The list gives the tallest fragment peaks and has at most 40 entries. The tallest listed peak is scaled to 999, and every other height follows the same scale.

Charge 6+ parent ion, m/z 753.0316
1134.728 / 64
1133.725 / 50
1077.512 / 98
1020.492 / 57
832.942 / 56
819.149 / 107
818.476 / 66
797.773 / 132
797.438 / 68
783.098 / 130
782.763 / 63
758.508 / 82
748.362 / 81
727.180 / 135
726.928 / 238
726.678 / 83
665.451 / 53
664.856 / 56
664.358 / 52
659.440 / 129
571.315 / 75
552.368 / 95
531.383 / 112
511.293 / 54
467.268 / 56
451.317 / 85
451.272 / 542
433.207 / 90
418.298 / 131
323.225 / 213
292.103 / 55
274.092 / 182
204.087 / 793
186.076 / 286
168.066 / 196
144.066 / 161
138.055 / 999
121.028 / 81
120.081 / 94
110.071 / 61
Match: no confident match
Observed mass: 4512.146 Da

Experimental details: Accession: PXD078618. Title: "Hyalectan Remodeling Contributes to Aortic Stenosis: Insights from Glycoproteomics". Sampled organism(s): Homo sapiens. Proteolysis was carried out with trypsin. The instrument was Orbitrap Ascend, and the fragmentation method was HCD.